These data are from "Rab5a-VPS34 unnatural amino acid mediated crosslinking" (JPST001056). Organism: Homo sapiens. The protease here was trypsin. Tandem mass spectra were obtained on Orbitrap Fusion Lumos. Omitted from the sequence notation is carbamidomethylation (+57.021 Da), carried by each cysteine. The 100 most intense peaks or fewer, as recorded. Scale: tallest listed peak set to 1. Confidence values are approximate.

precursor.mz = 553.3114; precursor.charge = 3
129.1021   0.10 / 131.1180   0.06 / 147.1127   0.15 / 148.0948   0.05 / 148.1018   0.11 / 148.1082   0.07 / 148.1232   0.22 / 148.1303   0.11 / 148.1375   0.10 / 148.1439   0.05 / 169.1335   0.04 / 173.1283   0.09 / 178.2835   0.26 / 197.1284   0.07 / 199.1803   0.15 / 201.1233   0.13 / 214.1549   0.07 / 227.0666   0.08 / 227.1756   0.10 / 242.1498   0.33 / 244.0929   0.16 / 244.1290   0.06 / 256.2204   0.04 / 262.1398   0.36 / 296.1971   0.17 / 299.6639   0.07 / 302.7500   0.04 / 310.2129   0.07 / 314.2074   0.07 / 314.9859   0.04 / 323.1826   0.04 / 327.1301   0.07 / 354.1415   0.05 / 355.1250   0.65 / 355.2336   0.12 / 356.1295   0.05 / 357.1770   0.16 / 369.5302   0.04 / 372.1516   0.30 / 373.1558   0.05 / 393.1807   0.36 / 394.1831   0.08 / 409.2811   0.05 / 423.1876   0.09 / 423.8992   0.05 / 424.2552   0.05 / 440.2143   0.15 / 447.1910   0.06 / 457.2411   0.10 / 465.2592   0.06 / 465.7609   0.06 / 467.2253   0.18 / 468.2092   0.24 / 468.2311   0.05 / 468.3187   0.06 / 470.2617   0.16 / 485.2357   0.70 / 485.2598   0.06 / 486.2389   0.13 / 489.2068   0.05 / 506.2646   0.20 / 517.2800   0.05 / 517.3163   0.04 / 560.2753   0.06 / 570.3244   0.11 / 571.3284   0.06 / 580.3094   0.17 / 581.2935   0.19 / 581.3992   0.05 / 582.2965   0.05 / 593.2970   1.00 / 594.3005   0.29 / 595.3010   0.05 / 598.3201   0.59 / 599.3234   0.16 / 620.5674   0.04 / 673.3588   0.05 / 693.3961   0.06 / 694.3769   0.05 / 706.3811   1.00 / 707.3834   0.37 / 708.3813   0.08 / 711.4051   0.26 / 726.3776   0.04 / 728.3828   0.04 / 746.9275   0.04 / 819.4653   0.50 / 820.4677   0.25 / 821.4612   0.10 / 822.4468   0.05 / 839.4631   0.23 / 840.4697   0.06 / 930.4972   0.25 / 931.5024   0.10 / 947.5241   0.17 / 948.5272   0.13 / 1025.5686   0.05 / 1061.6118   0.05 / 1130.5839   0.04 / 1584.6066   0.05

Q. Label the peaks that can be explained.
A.
147.1127 → y_1 +K
262.1398 → y_2 +D
393.1807 → y_3 +M
506.2646 → y_4 +L
593.2970 → y_5 +S
706.3811 → y_6 +I
819.4653 → y_7 +I
947.5241 → y_8 +Q
244.0929 → b_2 +QD
372.1516 → b_3 +Q
485.2357 → b_4 +L
598.3201 → b_5 +I
711.4051 → b_6 +L
839.4631 → b_7 +Q
129.1021 → y_1-H2O
244.1290 → y_2-H2O
930.4972 → y_8-NH3
465.2592 → y_8-H2O++
227.0666 → b_2-NH3
354.1415 → b_3-H2O
355.1250 → b_3-NH3
467.2253 → b_4-H2O
468.2092 → b_4-NH3
580.3094 → b_5-H2O
581.2935 → b_5-NH3
693.3961 → b_6-H2O
694.3769 → b_6-NH3
457.2411 → a_4
570.3244 → a_5
173.1283 → IS-CO internal
199.1803 → LI-CO internal
201.1233 → IS internal
214.1549 → QL-CO internal
227.1756 → LI internal
242.1498 → QL internal
296.1971 → IIS-H2O internal
314.2074 → IIS internal
355.2336 → QLI internal
357.1770 → DQL internal
447.1910 → SLMD internal
468.3187 → QLIL internal
470.2617 → DQLI internal
356.1295 → b_3-NH3 iso1
373.1558 → b_3 iso1
394.1831 → y_3 iso1
465.7609 → y_8-H2O++ iso1
468.2311 → b_4-H2O iso1
486.2389 → b_4 iso1
571.3284 → a_5 iso1
582.2965 → b_5-NH3 iso1
594.3005 → y_5 iso1
595.3010 → y_5 iso2
599.3234 → b_5 iso1
707.3834 → y_6 iso1
708.3813 → y_6 iso2
820.4677 → y_7 iso1
840.4697 → b_7 iso1
931.5024 → y_8-NH3 iso1
948.5272 → y_8 iso1

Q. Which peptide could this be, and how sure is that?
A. QDQLILQIISLMDK, secure, 99%

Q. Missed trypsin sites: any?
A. Zero missed sites.

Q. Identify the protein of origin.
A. Phosphatidylinositol 3-kinase catalytic subunit type 3 (PIK3C3, Q8NEB9), residues 643 to 656.

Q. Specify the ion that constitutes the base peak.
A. m/z 593.2970 corresponds to y_5, i.e. the last 5 residues (SLMDK), charge 1+.

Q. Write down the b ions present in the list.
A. b2, b3, b4, b5, b6 and b7.